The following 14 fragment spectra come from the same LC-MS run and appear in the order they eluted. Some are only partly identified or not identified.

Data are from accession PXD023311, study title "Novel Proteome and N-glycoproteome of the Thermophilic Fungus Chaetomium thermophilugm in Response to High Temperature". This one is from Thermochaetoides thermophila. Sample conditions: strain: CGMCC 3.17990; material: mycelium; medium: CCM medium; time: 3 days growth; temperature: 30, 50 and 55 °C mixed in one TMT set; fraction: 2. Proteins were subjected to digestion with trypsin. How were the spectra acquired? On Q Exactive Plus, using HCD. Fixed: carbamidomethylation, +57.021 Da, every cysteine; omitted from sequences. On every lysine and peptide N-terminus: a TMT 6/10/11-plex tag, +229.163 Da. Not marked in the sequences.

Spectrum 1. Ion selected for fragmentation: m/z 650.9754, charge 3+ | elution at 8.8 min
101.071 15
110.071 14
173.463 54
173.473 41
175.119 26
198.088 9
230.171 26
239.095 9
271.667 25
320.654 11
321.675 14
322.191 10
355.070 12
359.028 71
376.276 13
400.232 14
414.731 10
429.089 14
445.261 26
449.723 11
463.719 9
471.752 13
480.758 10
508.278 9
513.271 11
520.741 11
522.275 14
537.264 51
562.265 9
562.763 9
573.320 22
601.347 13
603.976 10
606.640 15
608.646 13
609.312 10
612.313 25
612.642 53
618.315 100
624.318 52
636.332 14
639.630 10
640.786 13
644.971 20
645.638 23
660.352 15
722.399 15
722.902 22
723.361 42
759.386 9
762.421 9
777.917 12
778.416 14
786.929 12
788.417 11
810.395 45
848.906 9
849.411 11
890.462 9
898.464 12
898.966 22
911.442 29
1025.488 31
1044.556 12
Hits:
#1 RSS(+79.97)TGQNTSSVSSSTR (0.70)
#2 RS(+79.97)STGQNTSSVSSSTR (0.30)
The fragments leave the site open.
Neutral mass: 1949.904 Da
Peak labels (first sequence): immonium Q = 101.071, y1 = 175.119, cleaved tag = 230.171, b3-H3PO4 2+ = 271.667, b3 2+ = 320.654, b4-H3PO4 2+ = 322.191, b6-H3PO4 2+ = 414.731, b6 2+ = 463.719, b7-H3PO4 2+ = 471.752, b7 2+ = 520.741, b8-H3PO4 2+ = 522.275, y5 = 537.264, b8-H2O 2+ = 562.265, b8-H2O 2+ iso1 = 562.763, b10-H3PO4 2+ = 609.312, a3 = 612.313, parent-H3PO4 3+ = 618.315, y6 = 636.332, parent-H2O 3+ = 644.971, y7 = 723.361, y8 = 810.395, y9 = 911.442, y10 = 1025.488

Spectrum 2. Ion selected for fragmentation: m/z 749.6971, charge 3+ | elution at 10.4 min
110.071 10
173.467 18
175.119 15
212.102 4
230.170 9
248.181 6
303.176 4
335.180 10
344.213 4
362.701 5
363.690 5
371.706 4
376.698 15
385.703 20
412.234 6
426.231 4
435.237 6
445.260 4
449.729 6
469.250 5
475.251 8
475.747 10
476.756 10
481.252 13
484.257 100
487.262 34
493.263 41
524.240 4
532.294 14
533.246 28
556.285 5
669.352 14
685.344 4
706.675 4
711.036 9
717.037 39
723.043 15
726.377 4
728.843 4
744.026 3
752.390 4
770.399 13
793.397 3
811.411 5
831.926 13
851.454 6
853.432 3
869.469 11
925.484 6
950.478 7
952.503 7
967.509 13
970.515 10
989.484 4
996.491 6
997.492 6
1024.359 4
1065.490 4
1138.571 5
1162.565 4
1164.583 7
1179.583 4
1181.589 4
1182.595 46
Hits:
#1 NTSHTVTPDPSARS(+79.97)PSQR (0.95)
Calculated monoisotopic mass: 2246.0644 Da
Neutral mass: 2246.069 Da
Peak labels: immonium H = 110.071, y1 = 175.119, cleaved tag = 230.170, y2 = 303.176, b4 2+ = 335.180, b1 = 344.213, b5-H2O 2+ = 376.698, b5 2+ = 385.703, internal PSAR = 412.234, b6-H2O 2+ = 426.231, b6 2+ = 435.237, b2 = 445.260, y4-H2O = 469.250, b7-H2O 2+ = 476.756, y9-H3PO4 2+ = 484.257, y4 = 487.262, y9-H2O 2+ = 524.240, b3 = 532.294, y9 2+ = 533.246, y5-H3PO4 = 556.285, b4 = 669.352, parent-H3PO4 3+ = 717.037, parent-NH3 3+ = 744.026, b5-H2O = 752.390, b5 = 770.399, b14-H3PO4 2+ = 831.926, b6-H2O = 851.454, b6 = 869.469, b7-H2O = 952.503, y9-H3PO4 = 967.509, b7 = 970.515, y9 = 1065.490, b9-H2O = 1164.583, y11-H3PO4 = 1179.583, b9 = 1182.595

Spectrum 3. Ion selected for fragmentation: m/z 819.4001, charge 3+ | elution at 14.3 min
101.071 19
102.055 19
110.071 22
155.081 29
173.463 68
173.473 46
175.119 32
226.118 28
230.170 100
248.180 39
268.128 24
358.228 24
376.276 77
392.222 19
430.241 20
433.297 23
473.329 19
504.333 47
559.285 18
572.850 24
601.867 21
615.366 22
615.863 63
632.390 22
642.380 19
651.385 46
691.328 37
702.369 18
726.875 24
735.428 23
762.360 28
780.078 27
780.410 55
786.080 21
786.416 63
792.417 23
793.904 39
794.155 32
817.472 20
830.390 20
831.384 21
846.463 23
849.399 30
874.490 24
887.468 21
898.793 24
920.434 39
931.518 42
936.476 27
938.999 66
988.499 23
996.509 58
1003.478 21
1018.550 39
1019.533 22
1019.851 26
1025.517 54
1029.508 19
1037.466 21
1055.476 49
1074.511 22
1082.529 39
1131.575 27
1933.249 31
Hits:
#1 QMSN(+0.98)ASATSGGSESGGGQQQK (0.90)
Calculated monoisotopic mass: 2455.1651 Da
Neutral mass: 2455.178 Da
Peak labels: immonium Q = 101.071, immonium E = 102.055, cleaved tag = 230.170, b1 = 358.228, y1 = 376.276, y2 = 504.333, y3-NH3 = 615.366, y3 = 632.390, b4 = 691.328, b5 = 762.360, y5 = 817.472, b6-H2O = 831.384, b6 = 849.399, y6 = 874.490, b7 = 920.434, y7 = 931.518, b8-H2O = 1003.478, y8 = 1018.550

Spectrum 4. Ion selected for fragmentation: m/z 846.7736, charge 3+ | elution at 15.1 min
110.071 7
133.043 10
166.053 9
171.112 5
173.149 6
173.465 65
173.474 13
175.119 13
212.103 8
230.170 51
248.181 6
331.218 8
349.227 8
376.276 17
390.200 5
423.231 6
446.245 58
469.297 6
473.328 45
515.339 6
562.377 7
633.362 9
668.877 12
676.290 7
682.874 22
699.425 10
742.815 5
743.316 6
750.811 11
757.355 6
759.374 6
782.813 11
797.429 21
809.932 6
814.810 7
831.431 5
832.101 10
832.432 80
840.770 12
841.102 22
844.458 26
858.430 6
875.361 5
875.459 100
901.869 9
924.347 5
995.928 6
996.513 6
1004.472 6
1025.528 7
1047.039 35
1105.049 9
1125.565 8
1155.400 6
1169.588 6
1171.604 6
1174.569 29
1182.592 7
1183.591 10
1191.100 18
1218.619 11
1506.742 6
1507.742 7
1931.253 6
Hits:
#1 TN(+0.98)TSANTSKPSDPTSSTINR (0.90)
Calculated monoisotopic mass: 2537.2975 Da
Neutral mass: 2537.299 Da
Peak labels: y1 = 175.119, cleaved tag = 230.170, b1 = 331.218, b2 = 446.245, b9 2+ = 682.874, y13 2+ = 809.932, b12 2+ = 832.432, parent-H2O 3+ = 840.770, parent-NH3 3+ = 841.102, y8-NH3 = 858.430, y8 = 875.459, y17 2+ = 996.513, y18 2+ = 1047.039, y11 = 1174.569, b19 2+ = 1182.592

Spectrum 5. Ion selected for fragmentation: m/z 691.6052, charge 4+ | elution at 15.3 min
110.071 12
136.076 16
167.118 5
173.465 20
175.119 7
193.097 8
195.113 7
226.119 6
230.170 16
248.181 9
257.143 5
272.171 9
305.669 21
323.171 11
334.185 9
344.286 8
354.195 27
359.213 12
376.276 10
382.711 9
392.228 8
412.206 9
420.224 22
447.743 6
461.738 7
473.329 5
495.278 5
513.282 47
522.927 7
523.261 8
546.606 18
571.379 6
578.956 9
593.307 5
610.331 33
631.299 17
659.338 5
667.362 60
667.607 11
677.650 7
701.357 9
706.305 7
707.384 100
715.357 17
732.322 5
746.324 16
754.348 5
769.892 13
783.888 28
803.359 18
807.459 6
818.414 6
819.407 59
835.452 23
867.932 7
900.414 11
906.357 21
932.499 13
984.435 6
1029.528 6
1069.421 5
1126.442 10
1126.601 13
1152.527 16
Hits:
#1 EPGPGPAPS(-18.01)QYHHAPPPQPPPGPSR (0.80)
Neutral mass: 2762.392 Da
Peak labels: immonium H = 110.071, immonium Y = 136.076, internal PP-CO = 167.118, y1 = 175.119, internal PP = 195.113, internal PQ = 226.119, cleaved tag = 230.170, y5 2+ = 257.143, y6 2+ = 305.669, internal PPQ = 323.171, y7 2+ = 354.195, b1 = 359.213, internal PPPQ = 420.224, b3-H2O = 495.278, b3 = 513.282, b13 3+ = 522.927, b13 3+ iso1 = 523.261, b14 3+ = 546.606, b15 3+ = 578.956, y6-NH3 = 593.307, y13-NH3 2+ = 659.338, b5 = 667.362, y7 = 707.384, b12 2+ = 715.357, internal PS(-18.01)QYHH = 732.322, b13 2+ = 783.888, a7 = 807.459, y8-NH3 = 818.414, b14 2+ = 819.407, b7 = 835.452, b15 2+ = 867.932, b8 = 932.499, y11 = 1126.601

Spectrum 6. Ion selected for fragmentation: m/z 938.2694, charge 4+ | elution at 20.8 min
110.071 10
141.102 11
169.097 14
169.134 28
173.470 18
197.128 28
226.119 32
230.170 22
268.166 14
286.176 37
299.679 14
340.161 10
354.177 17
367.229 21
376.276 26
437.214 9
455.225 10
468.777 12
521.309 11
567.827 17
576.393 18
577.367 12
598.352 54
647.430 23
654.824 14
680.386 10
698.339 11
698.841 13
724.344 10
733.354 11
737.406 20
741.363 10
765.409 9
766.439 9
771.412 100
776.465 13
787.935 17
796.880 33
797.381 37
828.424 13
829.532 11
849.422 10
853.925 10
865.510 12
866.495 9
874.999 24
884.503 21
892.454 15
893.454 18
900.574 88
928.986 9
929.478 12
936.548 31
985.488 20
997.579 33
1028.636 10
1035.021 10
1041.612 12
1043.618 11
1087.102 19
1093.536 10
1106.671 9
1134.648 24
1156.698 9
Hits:
#1 RPDPAVAPTPQNTPANAAPISSHAQQPGVASIK isolated at M+3 (0.98)
Calculated monoisotopic mass: 3746.0270 Da
Neutral mass: 3749.048 Da (M+3 peak)
Peak labels: immonium H = 110.071, cleaved tag = 230.170, internal PAV = 268.166, b3 2+ = 299.679, internal PQN = 340.161, internal QQP = 354.177, y1 = 376.276, b7 2+ = 468.777, b9 2+ = 567.827, y3 = 576.393, b3 = 598.352, y4 = 647.430, b11 2+ = 680.386, b12 2+ = 737.406, b5 = 766.439, b13 2+ = 787.935, b6 = 865.510, y15 2+ = 874.999, y7 = 900.574, b7 = 936.548, y8 = 1028.636, y20 2+ = 1087.102, b9 = 1134.648, y9 = 1156.698

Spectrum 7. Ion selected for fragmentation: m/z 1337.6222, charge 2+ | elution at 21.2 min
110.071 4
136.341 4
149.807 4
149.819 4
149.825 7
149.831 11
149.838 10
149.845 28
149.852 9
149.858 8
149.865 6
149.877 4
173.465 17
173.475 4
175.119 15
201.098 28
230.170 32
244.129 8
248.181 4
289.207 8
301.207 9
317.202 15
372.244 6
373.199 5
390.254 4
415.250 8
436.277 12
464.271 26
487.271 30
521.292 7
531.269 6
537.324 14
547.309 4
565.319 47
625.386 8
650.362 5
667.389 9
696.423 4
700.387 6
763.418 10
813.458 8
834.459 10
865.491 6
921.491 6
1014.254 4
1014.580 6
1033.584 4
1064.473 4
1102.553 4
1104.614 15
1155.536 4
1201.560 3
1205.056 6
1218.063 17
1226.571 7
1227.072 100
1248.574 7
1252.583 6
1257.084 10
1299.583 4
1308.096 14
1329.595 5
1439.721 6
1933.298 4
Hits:
#1 AAN(+0.98)GSGSSSN(+0.98)GNGYDAPAPTPPGLQR (0.70)
#2 AAN(+0.98)GSGSSSNGN(+0.98)GYDAPAPTPPGLQR (0.15)
The fragments leave the site open.
Neutral mass: 2673.230 Da
Peak labels (first sequence): y1 = 175.119, cleaved tag = 230.170, b1 = 301.207, b2 = 372.244, b3 = 487.271, y6-NH3 = 650.362, y6 = 667.389, y8 = 865.491, y10 = 1033.584, b10 = 1064.473, y11 = 1104.614, y14 = 1439.721

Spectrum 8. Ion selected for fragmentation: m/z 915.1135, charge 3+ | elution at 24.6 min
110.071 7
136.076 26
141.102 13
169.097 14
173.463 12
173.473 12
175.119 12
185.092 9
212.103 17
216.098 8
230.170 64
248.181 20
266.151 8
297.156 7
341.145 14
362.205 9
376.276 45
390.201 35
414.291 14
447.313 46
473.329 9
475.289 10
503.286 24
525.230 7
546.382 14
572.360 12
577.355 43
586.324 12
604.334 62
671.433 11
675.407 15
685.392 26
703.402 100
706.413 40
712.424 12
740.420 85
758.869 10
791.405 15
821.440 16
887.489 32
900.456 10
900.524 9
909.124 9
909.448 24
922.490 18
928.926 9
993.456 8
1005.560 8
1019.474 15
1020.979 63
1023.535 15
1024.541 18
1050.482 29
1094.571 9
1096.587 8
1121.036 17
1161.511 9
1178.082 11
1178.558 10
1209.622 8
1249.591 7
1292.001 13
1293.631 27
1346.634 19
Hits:
#1 CITVPSPNESQANATTDCVAK with a sodium ion in place of a proton (+21.982 Da); the site is not settled (0.90)
Neutral mass: 2742.319 Da
Peak labels: internal PS = 185.092, internal PN = 212.103, internal SQ = 216.098, cleaved tag = 230.170, a1 = 362.205, y1 = 376.276, b1 = 390.201, y2 = 447.313, a2 = 475.289, b2 = 503.286, y3 = 546.382, b3-H2O = 586.324, b3 = 604.334, a4 = 675.407, b4-H2O = 685.392, b4 = 703.402, y4 = 706.413, y5 = 821.440, b6 = 887.489, parent-H2O 3+ = 909.124, parent-NH3 3+ = 909.448, y6 = 922.490, y17 2+ = 1020.979, y7 = 1023.535, y7 iso1 = 1024.541, y8 = 1094.571, y19 2+ = 1121.036

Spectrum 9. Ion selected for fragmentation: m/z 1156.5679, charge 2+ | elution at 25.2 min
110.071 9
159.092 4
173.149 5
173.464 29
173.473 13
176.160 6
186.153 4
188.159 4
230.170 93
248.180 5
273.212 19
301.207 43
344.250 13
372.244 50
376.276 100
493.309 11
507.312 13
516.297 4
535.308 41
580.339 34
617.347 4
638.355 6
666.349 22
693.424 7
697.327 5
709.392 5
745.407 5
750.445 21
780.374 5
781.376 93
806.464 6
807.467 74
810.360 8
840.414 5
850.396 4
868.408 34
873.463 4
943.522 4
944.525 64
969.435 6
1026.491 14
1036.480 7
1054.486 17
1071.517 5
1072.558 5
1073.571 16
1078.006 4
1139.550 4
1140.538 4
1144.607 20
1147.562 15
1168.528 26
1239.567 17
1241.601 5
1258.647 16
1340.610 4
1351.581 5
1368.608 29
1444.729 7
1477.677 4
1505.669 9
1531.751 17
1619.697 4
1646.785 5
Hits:
#1 AAYMDSWNAEHGGISN(+0.98)K isolated at M+2 (0.85)
Calculated monoisotopic mass: 2309.1152 Da
Neutral mass: 2311.121 Da (M+2 peak)
Peak labels: immonium H = 110.071, immonium W = 159.092, cleaved tag = 230.170, a1 = 273.212, b1 = 301.207, a2 = 344.250, b2 = 372.244, y1 = 376.276, a3 = 507.312, b3 = 535.308, a4 = 638.355, b4 = 666.349, b5 = 781.376, b13 2+ = 810.360, a6 = 840.414, b6-H2O = 850.396, b6 = 868.408, a7 = 1026.491, b7-H2O = 1036.480, b7 = 1054.486, a8 = 1140.538, b8 = 1168.528, b9 = 1239.567, a10 = 1340.610, b10-NH3 = 1351.581, b10 = 1368.608, a11 = 1477.677, b11 = 1505.669, b13 = 1619.697

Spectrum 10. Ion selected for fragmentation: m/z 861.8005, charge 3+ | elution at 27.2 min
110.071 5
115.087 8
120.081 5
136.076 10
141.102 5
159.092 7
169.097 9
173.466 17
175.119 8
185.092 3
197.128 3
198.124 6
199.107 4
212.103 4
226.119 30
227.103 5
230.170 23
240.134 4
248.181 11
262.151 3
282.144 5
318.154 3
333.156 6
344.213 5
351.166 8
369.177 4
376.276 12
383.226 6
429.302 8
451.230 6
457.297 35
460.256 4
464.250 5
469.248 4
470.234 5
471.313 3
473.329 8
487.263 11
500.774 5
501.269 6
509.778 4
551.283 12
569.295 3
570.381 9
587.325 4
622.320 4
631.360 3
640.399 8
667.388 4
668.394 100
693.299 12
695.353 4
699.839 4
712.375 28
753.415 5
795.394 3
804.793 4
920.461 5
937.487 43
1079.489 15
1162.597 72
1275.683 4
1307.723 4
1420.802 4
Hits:
#1 GGIPNPPSSLSALPQPQPQPQSR isolated at M+1 (0.90)
Calculated monoisotopic mass: 2581.3815 Da
Neutral mass: 2582.380 Da (M+1 peak)
Peak labels: y1 = 175.119, internal PS = 185.092, internal PQ-CO = 198.124, internal PN = 212.103, internal PQ = 226.119, cleaved tag = 230.170, y2 = 262.151, internal PPS = 282.144, b2 = 344.213, internal PPSS = 369.177, a3 = 429.302, internal PQPQ = 451.230, b3 = 457.297, y8 2+ = 469.248, y4-NH3 = 470.234, y4 = 487.263, internal PPSSLS = 569.295, a5 = 640.399, b5 = 668.394, y6-NH3 = 695.353, y6 = 712.375, y8-NH3 = 920.461, y8 = 937.487, y10 = 1162.597, y11 = 1275.683, b12 = 1307.723, b13 = 1420.802

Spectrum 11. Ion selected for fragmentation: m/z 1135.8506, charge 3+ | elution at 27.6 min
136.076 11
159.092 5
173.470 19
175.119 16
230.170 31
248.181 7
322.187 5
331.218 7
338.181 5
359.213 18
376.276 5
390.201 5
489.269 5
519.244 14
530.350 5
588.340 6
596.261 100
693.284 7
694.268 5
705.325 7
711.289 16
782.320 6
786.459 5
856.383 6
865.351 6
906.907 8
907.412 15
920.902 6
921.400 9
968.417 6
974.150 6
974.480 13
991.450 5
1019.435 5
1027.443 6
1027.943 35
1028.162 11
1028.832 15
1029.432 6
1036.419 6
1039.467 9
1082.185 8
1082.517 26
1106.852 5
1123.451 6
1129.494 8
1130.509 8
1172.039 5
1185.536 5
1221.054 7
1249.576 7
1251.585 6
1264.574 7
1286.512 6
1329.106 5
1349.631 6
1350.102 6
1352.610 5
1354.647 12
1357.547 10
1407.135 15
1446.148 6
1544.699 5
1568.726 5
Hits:
#1 ECWCGNSYAPTREPNTTLASVAN(+0.98)CNFR (0.98)
Calculated monoisotopic mass: 3404.5175 Da
Neutral mass: 3404.530 Da
Peak labels: immonium Y = 136.076, immonium W = 159.092, y1 = 175.119, cleaved tag = 230.170, y2 = 322.187, a1 = 331.218, b1 = 359.213, b2 = 519.244, y4 = 596.261, y5-NH3 = 694.268, b3 = 705.325, y5 = 711.289, y6 = 782.320, b12 2+ = 856.383, b4 = 865.351, b13 2+ = 920.902, b13 2+ iso1 = 921.400, y8 = 968.417, b6 = 1036.419, y9 = 1039.467, b7 = 1123.451, b8 = 1286.512, y12 = 1354.647, b9 = 1357.547

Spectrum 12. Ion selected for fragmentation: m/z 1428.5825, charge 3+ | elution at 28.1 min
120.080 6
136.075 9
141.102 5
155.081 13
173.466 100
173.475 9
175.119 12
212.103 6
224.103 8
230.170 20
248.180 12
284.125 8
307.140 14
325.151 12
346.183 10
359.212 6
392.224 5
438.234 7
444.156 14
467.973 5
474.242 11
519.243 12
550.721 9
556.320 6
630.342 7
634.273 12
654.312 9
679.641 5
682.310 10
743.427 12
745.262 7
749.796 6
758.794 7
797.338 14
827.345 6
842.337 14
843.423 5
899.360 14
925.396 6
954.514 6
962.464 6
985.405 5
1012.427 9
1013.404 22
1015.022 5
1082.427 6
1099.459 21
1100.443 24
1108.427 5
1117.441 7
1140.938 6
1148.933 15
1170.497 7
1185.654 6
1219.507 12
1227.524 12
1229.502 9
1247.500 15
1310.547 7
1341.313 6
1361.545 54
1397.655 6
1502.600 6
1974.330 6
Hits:
#1 ECYCGNSFNPGSTLVAPGECSM(+15.99)TCMGASSQYCGAGNR isolated at M+1 (0.50)
#2 ECYCGNSFNPGSTLVAPGECSMTCM(+15.99)GASSQYCGAGNR isolated at M+1 (0.50)
The fragments leave the site open.
Neutral mass: 4282.726 Da (M+1 peak)
Peak labels (first sequence): immonium F = 120.080, immonium Y = 136.075, internal PG = 155.081, y1 = 175.119, internal NP = 212.103, cleaved tag = 230.170, internal PGE = 284.125, y3 = 346.183, b1 = 359.212, internal PGEC = 444.156, y5 = 474.242, b2 = 519.243, y6 = 634.273, a3 = 654.312, b3 = 682.310, y7 = 797.338, b4 = 842.337, b5 = 899.360, y8 = 925.396, a6 = 985.405, y9 = 1012.427, b6 = 1013.404, b7-H2O = 1082.427, y10 = 1099.459, b7 = 1100.443, y21 2+ = 1148.933, y11 = 1170.497, a8 = 1219.507, y12 = 1227.524, b8-H2O = 1229.502, b8 = 1247.500, b9 = 1361.545

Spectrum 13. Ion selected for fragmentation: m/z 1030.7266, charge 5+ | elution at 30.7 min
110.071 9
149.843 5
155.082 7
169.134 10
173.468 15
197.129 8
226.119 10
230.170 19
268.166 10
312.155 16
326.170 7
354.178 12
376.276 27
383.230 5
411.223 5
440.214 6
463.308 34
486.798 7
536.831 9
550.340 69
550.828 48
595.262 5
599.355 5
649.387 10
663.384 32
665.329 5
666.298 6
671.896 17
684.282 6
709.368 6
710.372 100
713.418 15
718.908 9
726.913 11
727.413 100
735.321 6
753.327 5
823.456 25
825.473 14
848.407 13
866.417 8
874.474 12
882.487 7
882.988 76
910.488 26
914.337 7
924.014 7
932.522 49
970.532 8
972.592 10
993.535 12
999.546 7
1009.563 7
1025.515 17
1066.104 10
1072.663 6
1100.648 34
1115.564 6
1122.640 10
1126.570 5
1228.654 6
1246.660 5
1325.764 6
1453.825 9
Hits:
#1 KEQQQPQQPVDVPGLLPSSHWASIPVENEDDDTDSLCSSK isolated at M+1 (0.90)
#2 KEQQQPQQPVDVPGLLPSSHWASIPVEN(+0.98)EDDDTDSLCSSK (0.10)
The extra dalton could be deamidation or an isotope peak.
Calculated monoisotopic mass: 5147.5602 Da
Neutral mass: 5148.597 Da (M+1 peak)
Peak labels (first sequence): immonium H = 110.071, internal PG = 155.082, internal PV-CO = 169.134, internal PV = 197.129, internal QP = 226.119, cleaved tag = 230.170, internal PGL = 268.166, internal PVD = 312.155, internal PVE = 326.170, internal QQP = 354.178, y1 = 376.276, internal PVDV = 411.223, internal QPVD = 440.214, y2 = 463.308, b4 2+ = 486.798, y3 = 550.340, b5 2+ = 550.828, internal PSSHW = 595.262, b6 2+ = 599.355, b7 2+ = 663.384, internal PQQPVD = 665.329, internal PSSHWA = 666.298, internal PVENED = 684.282, y4 = 710.372, b8 2+ = 727.413, y5 = 823.456, b10 2+ = 825.473, b11-NH3 2+ = 874.474, b11 2+ = 882.988, y6 = 910.488, b12-NH3 2+ = 924.014, b12 2+ = 932.522, b22 3+ = 970.532, b4 = 972.592, b23 3+ = 999.546, b14 2+ = 1009.563, y7 = 1025.515, b15 2+ = 1066.104, b5 = 1100.648, b16 2+ = 1122.640, y8 = 1126.570, b7 = 1325.764, b8 = 1453.825

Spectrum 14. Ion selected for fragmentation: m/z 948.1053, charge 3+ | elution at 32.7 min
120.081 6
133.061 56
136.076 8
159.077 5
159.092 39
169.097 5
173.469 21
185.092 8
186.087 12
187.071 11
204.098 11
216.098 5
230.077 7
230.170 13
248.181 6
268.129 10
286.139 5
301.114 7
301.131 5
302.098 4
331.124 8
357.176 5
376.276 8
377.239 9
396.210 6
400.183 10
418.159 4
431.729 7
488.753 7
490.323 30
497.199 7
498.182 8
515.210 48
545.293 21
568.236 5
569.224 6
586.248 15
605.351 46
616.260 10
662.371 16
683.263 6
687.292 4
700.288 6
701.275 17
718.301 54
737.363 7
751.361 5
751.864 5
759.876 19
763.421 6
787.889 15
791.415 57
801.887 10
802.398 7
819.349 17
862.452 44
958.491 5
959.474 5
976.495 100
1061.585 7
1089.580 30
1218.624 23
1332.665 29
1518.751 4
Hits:
#1 CQDWFDEGEEPTQDLSVWVDR isolated at M+2 (0.50)
Neutral mass: 2841.294 Da (M+2 peak)
Peak labels: immonium F = 120.081, immonium W = 159.092, cleaved tag = 230.170, b3-NH3 = 616.260, b4 = 819.349, y10 = 1218.624